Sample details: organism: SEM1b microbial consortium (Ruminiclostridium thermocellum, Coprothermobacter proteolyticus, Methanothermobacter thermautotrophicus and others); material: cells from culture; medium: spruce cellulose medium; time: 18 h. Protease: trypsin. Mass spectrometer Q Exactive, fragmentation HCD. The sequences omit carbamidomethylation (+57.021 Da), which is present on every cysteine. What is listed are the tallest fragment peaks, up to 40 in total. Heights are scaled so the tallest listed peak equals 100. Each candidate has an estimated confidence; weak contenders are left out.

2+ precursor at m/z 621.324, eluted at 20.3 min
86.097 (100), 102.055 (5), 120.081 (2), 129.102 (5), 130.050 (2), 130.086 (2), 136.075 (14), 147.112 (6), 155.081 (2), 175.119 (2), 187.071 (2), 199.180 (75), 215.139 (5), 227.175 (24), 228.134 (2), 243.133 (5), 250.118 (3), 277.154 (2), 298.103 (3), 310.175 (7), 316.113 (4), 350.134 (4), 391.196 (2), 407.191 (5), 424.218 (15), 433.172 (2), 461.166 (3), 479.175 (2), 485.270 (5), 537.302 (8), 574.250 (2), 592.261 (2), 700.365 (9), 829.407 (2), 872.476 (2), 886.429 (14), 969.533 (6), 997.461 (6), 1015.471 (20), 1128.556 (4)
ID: LLEGEYLNYK (confidence 0.99)
PTMs: none
Chemical formula: C58H88N12O18
Calculated monoisotopic mass: 1240.6340 Da
Cleavages seen: 9 of 9
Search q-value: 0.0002
Peak assignments: imm. L/I (86.097), imm. E (102.055), y1-H2O (129.102), y1-NH3 (130.086), imm. Y (136.075), y1 (147.112), EG internal (187.071), a2 (199.180), LE-CO internal (215.139), b2 (227.175), LN internal (228.134), LE internal (243.133), YL internal (277.154), EGE-H2O internal (298.103), y2 (310.175), EGE internal (316.113), GEY internal (350.134), YLN internal (391.196), y3-NH3 (407.191), y3 (424.218), EGEY internal (479.175), y4 (537.302), y5 (700.365), y6 (829.407), y7 (886.429), y8-H2O (997.461), y8 (1015.471), y9 (1128.556)